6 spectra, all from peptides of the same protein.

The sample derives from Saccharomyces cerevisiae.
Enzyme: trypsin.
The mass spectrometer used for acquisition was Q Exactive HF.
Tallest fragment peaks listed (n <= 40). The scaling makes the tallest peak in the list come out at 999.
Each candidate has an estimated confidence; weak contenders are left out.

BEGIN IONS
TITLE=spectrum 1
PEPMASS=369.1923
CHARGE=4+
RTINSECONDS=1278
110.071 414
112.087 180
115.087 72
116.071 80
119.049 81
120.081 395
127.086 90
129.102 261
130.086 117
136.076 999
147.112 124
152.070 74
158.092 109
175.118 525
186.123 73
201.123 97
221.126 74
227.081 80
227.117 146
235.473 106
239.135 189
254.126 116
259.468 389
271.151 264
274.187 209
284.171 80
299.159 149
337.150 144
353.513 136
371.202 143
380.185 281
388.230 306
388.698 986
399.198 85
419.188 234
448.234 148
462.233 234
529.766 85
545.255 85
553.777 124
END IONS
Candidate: RNPHRDFYNVR
Certainty: confident
Alternative assignments: none
Fragment matches:
  110.071 H immonium
  112.087 R-NH3 immonium
  120.081 F immonium
  136.076 Y immonium
  158.092 y1-NH3
  175.118 y1
  221.126 b5³⁺
  254.126 b2-NH3
  259.468 b6³⁺
  271.151 b2
  274.187 y2
  371.202 y3-NH3
  380.185 b6-NH3²⁺
  388.230 y3
  388.698 b6²⁺
  462.233 b7²⁺
  553.777 y8²⁺

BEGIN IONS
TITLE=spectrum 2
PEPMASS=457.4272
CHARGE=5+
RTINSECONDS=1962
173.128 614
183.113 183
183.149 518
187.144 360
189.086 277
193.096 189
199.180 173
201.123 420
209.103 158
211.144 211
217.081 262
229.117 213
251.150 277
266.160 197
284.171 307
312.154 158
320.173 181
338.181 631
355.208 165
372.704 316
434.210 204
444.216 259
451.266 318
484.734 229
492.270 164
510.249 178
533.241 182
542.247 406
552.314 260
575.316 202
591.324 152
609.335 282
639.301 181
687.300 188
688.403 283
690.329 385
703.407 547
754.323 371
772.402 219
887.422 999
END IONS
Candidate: SLHLTGYDLSIDTLDM[+15.9949]HAHK
Certainty: confident
Alternative assignments: none
Fragment matches:
  173.128 a2
  183.113 b2-H2O
  189.086 internal DT-CO
  201.123 b2
  209.103 internal HA
  217.081 internal DT
  229.117 internal DL
  251.150 internal LH
  266.160 y2-H2O
  284.171 y2
  320.173 b3-H2O
  338.181 b3
  355.208 y3
  434.210 y7²⁺
  444.216 b8²⁺
  451.266 b4
  484.734 y8²⁺
  492.270 y4
  510.249 y9-CH4SO²⁺
  533.241 y9-H2O²⁺
  542.247 y9²⁺
  552.314 b5
  591.324 b6-H2O
  609.335 b6
  639.301 y5
  690.329 y12-NH3²⁺
  754.323 y6
  772.402 b7
  887.422 b8

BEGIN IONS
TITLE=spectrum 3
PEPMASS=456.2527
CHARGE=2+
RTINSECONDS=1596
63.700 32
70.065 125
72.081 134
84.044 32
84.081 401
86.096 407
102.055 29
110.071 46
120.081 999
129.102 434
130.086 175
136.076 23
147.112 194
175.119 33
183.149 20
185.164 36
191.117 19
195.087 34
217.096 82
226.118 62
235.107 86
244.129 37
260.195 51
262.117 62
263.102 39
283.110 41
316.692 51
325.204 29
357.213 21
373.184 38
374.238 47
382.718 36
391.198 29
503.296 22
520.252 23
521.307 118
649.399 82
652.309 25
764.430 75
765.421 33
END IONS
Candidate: FDKFNLK
Certainty: confident
Alternative assignments: none
Fragment matches:
  84.081 K-NH3 immonium
  86.096 L/I immonium
  120.081 F immonium
  129.102 y1-H2O
  130.086 y1-NH3
  147.112 y1
  235.107 a2
  244.129 internal DK
  260.195 y2
  262.117 internal FN
  263.102 b2
  316.692 y5-NH3²⁺
  325.204 y5²⁺
  357.213 y3-NH3
  373.184 b3-H2O
  374.238 y3
  382.718 y6²⁺
  391.198 b3
  503.296 y4-H2O
  520.252 b4-H2O
  521.307 y4
  649.399 y5
  652.309 b5
  764.430 y6

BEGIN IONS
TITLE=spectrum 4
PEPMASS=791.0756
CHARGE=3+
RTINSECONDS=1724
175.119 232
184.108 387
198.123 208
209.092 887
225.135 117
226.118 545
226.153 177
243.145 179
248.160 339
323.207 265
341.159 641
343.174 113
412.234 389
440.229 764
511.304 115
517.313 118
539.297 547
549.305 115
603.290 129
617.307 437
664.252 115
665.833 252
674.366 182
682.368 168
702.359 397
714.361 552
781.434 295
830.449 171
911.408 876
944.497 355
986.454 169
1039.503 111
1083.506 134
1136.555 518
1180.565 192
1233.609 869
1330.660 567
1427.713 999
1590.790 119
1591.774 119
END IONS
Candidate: NKPGWVVYPPPPKPSYNSDTK
Certainty: confident
Alternative assignments: none
Fragment matches:
  225.135 b2-H2O
  226.118 b2-NH3
  226.153 internal KP
  243.145 b2
  248.160 y2
  323.207 internal PPK
  341.159 internal PGW
  343.174 internal GWV
  440.229 internal PGWV
  517.313 internal PPPPK
  539.297 internal PGWVV
  617.307 y11²⁺
  664.252 internal PSYNSD
  665.833 y12²⁺
  682.368 b6
  702.359 internal PGWVVY
  714.361 y13²⁺
  781.434 b7
  911.408 y8
  944.497 b8
  1039.503 y9
  1136.555 y10
  1233.609 y11
  1330.660 y12
  1427.713 y13
  1590.790 y14

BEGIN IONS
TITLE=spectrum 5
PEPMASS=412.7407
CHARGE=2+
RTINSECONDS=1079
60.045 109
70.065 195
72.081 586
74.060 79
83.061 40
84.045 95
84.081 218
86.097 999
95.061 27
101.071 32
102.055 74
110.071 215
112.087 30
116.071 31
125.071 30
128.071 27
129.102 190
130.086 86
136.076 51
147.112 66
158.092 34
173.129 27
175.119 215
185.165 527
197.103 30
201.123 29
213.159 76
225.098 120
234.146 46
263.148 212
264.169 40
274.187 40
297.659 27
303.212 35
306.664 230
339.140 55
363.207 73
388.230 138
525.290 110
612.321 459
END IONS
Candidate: VISHNVR
Certainty: confident
Alternative assignments: none
Fragment matches:
  60.045 S immonium
  72.081 V immonium
  86.097 L/I immonium
  110.071 H immonium
  112.087 R-NH3 immonium
  158.092 y1-NH3
  173.129 internal IS-CO
  175.119 y1
  185.165 a2
  197.103 internal SH-CO
  201.123 internal IS
  213.159 b2
  225.098 internal SH
  263.148 y4²⁺
  274.187 y2
  297.659 y5-H2O²⁺
  306.664 y5²⁺
  339.140 internal SHN
  363.207 y6²⁺
  388.230 y3
  525.290 y4
  612.321 y5

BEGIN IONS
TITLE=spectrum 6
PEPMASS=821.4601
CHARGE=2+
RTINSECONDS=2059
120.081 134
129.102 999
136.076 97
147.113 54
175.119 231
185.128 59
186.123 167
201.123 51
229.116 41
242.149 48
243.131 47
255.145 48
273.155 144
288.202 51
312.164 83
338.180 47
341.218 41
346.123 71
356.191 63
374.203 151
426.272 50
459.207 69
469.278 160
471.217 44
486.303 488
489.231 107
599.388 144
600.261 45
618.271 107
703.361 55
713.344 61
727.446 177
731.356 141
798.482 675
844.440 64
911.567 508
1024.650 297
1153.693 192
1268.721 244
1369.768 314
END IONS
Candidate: SGKTDELIAQIPTLR
Certainty: confident
Alternative assignments: none
Fragment matches:
  175.119 y1
  185.128 internal IA
  186.123 internal GK
  242.149 internal QI
  243.131 internal EL
  255.145 b3-H2O
  273.155 b3
  288.202 y2
  346.123 internal TDE
  356.191 b4-H2O
  374.203 b4
  426.272 internal LIAQ
  459.207 internal TDEL
  469.278 y4-NH3
  471.217 b5-H2O
  486.303 y4
  489.231 b5
  599.388 y5
  600.261 b6-H2O
  618.271 b6
  703.361 a7
  713.344 b7-H2O
  727.446 y6
  731.356 b7
  798.482 y7
  844.440 b8
  911.567 y8
  1024.650 y9
  1153.693 y10
  1268.721 y11
  1369.768 y12

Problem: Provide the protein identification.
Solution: AMP deaminase (AMD1, P15274).

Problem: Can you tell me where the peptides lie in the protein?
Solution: NKPGWVVYPPPPKPSYNSDTK (220-240), SGKTDELIAQIPTLR (283-297), RNPHRDFYNVR (347-357), SLHLTGYDLSIDTLDMHAHK (406-425), FDKFNLK (431-437), VISHNVR (507-513).

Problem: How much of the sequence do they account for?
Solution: Residues covered: 81; residues in the protein: 810; coverage: 10%.